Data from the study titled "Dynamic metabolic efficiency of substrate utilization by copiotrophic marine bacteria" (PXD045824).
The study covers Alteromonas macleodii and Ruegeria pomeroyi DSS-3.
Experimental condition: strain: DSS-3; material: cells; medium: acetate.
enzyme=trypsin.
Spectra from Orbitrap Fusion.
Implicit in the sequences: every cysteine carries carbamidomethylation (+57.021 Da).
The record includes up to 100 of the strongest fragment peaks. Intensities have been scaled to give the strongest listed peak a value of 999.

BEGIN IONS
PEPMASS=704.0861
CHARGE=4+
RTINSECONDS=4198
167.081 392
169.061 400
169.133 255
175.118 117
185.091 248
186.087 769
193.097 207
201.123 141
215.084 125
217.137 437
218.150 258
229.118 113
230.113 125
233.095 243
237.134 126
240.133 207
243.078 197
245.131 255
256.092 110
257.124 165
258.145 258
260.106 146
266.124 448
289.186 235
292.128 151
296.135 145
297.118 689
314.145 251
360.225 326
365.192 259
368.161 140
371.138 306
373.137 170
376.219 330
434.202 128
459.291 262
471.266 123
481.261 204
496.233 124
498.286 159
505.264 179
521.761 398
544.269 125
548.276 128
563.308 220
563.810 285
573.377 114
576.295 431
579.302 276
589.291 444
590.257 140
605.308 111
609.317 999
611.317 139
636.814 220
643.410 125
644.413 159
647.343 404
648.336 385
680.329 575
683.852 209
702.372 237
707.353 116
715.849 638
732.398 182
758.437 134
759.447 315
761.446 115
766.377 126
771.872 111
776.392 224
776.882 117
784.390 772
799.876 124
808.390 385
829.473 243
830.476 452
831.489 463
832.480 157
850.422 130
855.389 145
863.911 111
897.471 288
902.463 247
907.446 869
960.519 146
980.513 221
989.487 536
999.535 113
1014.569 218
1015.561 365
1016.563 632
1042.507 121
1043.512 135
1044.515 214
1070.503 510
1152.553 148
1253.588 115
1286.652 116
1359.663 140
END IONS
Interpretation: IMVHQPSGGYQGQASDIM(+15.99)IHAAETQK - almost certain, 99%
Modifications: oxidation on M18
Formula: C119H189N35O40S2
Intensity explained: 42%
Bonds covered: 18 of 25
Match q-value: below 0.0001
From protein: ATP-dependent Clp protease proteolytic subunit (clpP, Q5LUQ0)
Location: 129-154
Identified fragments:
y3: 376.219
y4: 505.264
y5: 576.295
y6: 647.343
y7: 784.390
y8: 897.471
y9: 1044.515
y10++: 579.302
y11++: 636.814
y12: 1359.663
y12++: 680.329
y13++: 715.849
y15++: 808.390
b2: 245.131
b4: 481.261
b5: 609.317
b8: 850.422
b9: 907.446
b10: 1070.503
y2-NH3: 258.145
y7-H2O: 766.377
y9-CH4SO: 980.513
y12-CH4SO++: 648.336
y13-CH4SO++: 683.852
y15-CH4SO++: 776.392
y15-NH3++: 799.876
y16-NH3++: 863.911
a2: 217.137
a10: 1042.507
int. GQA: 257.124
int. QGQ: 314.145
int. VHQ: 365.192
int. MVHQ: 496.233
int. PSGGYQ: 590.257
a10 M+1: 1043.512